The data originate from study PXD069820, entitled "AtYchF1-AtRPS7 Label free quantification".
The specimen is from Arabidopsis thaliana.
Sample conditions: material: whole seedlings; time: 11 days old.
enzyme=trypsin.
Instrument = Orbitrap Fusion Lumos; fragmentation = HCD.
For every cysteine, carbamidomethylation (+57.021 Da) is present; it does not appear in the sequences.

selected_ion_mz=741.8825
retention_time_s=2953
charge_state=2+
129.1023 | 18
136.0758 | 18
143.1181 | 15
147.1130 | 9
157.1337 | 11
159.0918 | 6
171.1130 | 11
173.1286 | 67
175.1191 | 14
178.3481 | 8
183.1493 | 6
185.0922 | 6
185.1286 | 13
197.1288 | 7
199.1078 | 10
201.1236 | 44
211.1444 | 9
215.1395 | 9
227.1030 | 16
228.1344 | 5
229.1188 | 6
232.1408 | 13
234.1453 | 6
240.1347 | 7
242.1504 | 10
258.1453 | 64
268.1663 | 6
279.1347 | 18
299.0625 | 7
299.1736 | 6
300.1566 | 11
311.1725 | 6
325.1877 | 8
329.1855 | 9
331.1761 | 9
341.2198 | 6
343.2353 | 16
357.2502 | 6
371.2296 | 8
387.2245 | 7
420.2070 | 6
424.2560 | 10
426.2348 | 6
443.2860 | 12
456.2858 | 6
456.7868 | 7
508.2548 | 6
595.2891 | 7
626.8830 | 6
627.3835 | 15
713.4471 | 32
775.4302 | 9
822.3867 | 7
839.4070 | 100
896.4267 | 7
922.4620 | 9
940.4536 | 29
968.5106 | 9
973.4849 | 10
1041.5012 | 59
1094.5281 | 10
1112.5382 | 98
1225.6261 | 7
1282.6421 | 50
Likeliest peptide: TVGIATTPFSFEGR, probability 99%
PTMs: none
Formula: C67H103N17O21
Calculated monoisotopic mass: 1481.7514 Da
Intensity explained: 68%
Cleavages seen: 10 of 13
Precursor neutral mass: 1481.750 Da
Termini: one end was not made by the enzyme
Peak assignments:
175.1191 y1
232.1408 y2
508.2548 y4
595.2891 y5
839.4070 y7
420.2070 y7²⁺
940.4536 y8
1041.5012 y9
1112.5382 y10
1225.6261 y11
1282.6421 y12
201.1236 b2
258.1453 b3
371.2296 b4
822.3867 y7-NH3
1094.5281 y10-H2O
240.1347 b3-H2O
424.2560 b5-H2O
173.1286 a2
343.2353 a4
143.1181 int(GI-CO)
157.1337 int(IA-CO)
171.1130 int(GI)
185.1286 int(IA)
199.1078 int(TP)
242.1504 int(GIA)
300.1566 int(TTP)
341.2198 int(VGIA)
387.2245 int(IATT)